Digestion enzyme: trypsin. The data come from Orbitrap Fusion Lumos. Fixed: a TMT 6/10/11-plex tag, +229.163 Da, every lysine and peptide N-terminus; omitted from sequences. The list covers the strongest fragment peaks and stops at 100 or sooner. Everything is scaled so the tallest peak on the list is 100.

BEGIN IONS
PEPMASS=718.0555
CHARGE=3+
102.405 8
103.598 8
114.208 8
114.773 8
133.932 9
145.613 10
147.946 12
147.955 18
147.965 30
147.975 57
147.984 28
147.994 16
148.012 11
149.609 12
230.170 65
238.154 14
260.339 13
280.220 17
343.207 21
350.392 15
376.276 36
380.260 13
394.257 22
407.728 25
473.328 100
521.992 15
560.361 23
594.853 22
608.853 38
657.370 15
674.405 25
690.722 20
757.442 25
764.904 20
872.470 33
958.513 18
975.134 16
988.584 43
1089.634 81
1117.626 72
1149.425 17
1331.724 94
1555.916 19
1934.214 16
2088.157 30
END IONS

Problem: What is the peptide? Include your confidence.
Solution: KAESNEVDM[Oxidation]NSPK - confident

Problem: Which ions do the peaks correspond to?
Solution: 376.276 -> y1, 473.328 -> y2, 560.361 -> y3, 674.405 -> y4, 394.257 -> b3++, 988.584 -> b5, 1117.626 -> b6, 608.853 -> b7++, 1331.724 -> b8, 757.442 -> y5-CH4SO, 872.470 -> y6-CH4SO, 1089.634 -> a6, 230.170 -> whole tag

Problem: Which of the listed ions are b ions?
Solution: b3, b5, b6, b7 and b8.